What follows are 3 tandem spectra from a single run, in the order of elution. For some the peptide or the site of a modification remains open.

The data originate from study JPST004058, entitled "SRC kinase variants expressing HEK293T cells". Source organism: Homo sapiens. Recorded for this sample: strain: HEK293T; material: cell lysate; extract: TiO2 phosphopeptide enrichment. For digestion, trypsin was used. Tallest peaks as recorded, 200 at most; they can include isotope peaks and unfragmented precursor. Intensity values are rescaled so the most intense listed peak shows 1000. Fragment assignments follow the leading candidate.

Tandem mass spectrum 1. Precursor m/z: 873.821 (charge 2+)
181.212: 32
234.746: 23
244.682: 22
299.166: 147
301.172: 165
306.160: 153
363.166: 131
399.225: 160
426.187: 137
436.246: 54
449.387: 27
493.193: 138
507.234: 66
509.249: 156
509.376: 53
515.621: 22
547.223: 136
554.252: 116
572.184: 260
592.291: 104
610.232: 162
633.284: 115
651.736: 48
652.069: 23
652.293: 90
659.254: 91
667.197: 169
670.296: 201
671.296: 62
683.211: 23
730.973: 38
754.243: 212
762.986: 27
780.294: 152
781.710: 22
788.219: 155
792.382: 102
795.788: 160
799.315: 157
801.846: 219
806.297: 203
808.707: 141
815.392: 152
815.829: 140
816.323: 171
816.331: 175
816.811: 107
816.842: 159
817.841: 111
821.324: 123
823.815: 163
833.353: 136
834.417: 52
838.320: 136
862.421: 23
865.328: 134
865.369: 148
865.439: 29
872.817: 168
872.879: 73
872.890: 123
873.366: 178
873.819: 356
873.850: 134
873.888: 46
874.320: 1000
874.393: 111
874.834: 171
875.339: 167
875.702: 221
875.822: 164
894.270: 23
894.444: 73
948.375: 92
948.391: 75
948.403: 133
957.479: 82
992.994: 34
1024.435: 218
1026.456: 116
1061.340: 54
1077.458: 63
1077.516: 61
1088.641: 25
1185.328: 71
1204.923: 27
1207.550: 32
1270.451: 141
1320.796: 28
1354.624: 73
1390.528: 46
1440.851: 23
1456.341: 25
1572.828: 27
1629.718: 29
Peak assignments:
y2 +MR 306.160
y4 +SN 507.234
y5 +Y 670.296
y6 +Y 833.353
y7 +D 948.391
y5-H2O 652.293
y6-NH3 816.331
precursor^2 873.819
y5 M+1 671.296
Interpretation: ASES[+79.9663]SEQDYYSNMR
Probability: 0.40
Competing matches: ASESS[+79.9663]EQDYYSNMR (0.30); AS[+79.9663]ESSEQDYYSNMR (0.15)
Positional isomers that this scan does not fully resolve.

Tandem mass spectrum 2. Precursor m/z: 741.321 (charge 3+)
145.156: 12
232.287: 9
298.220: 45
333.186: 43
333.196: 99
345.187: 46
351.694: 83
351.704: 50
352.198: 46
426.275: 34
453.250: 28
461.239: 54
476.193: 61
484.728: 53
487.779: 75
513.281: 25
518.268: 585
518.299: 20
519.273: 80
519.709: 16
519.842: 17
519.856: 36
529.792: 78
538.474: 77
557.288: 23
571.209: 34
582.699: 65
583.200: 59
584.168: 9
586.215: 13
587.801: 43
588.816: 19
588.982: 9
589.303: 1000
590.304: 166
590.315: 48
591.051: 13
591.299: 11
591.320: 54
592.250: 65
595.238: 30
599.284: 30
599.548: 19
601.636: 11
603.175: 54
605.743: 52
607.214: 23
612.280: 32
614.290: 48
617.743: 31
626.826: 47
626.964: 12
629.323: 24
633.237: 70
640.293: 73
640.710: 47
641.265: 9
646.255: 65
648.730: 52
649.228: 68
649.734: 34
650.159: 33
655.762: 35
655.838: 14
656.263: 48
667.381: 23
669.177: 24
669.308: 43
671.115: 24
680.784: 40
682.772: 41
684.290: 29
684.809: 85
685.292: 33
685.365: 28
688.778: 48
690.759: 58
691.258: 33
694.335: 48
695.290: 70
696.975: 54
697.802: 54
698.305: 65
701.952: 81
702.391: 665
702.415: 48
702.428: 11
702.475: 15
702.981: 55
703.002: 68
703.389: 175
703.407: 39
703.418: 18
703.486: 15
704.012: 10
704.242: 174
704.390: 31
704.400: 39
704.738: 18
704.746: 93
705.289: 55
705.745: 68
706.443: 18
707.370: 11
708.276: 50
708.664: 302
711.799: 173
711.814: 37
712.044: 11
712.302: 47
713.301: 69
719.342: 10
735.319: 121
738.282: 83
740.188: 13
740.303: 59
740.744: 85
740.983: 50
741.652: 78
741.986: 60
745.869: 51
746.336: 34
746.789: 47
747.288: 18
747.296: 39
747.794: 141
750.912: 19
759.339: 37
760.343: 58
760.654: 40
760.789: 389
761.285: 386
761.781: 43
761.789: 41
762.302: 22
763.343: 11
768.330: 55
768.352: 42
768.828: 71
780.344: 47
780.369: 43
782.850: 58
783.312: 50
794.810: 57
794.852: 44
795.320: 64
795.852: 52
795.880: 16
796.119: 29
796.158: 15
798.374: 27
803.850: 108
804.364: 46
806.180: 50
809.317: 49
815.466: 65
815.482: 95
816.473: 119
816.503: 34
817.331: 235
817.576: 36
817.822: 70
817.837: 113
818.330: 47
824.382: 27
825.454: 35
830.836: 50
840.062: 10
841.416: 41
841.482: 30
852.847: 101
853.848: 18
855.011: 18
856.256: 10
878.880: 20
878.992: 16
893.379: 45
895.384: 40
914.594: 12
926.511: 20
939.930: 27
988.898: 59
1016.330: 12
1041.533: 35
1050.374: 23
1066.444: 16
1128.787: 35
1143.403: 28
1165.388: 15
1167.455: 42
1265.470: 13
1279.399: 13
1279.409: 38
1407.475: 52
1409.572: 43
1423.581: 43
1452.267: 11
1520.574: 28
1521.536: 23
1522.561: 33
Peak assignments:
y3 +SAR 333.186
y4 +Q 461.239
y5 +G 518.268
y6 +A 589.303
y7 +I 702.391
y7^2 351.694
y8 +L 815.466
y10^2 +DQ 529.792
b3 +SRT 345.187
b9^2 582.699
b10 +D 1279.409
b11 +Q 1407.475
b11^2 704.242
b12 +L 1520.574
b12^2 760.789
b13^2 +I 817.331
b14^2 +A 852.847
b17^2 +GQS 988.898
y7-NH3 685.365
y9-NH3 926.511
y10-NH3 1041.533
b5-H3PO4 513.281
b8-H3PO4^2 476.193
b12-H3PO4^2 711.799
b13-H3PO4^2 768.330
b14-H3PO4^2 803.850
b17-H3PO4^2 939.930
precursor-H3PO4^3 708.664
precursor-H2O^3 735.319
y7^2 M+1 352.198
y5 M+1 519.273
b9^2 M+1 583.200
y6 M+1 590.304
b11^2 M+1 704.738
b12-H3PO4^2 M+1 712.302
b12^2 M+1 761.285
b12^2 M+2 761.781
b12^2 M+2 761.789
b13-H3PO4^2 M+1 768.828
b13^2 M+1 817.837
Interpretation: SRTS[+79.9663]VQT[+79.9663]EDDQLIAGQSAR
Probability: 0.45
Competing matches: S[+79.9663]RTS[+79.9663]VQTEDDQLIAGQSAR (0.25); S[+79.9663]RTSVQT[+79.9663]EDDQLIAGQSAR (0.15); S[+79.9663]RT[+79.9663]SVQTEDDQLIAGQSAR (0.10)
Positional isomers that this scan does not fully resolve.

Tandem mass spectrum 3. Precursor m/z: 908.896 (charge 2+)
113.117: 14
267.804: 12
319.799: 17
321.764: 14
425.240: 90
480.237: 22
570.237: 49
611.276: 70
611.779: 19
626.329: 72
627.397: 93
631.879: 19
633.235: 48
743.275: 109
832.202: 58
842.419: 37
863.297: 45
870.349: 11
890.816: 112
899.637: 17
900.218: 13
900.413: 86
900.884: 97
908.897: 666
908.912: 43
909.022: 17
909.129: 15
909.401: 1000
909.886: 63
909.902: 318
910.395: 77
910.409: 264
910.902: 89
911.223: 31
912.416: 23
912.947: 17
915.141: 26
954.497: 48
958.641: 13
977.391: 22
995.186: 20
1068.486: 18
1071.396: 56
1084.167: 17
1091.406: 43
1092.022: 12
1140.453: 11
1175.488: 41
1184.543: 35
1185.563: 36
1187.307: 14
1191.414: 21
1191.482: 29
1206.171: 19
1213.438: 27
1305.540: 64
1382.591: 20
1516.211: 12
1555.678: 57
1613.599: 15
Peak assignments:
y4 633.235
y6 +DD 863.297
y9 +SQL 1191.482
b5 626.329
b8 +SQL 954.497
b10 +DD 1184.543
precursor^2 908.897
Interpretation: FHDLLSQLDDQY[+79.9663]SR
Probability: 0.60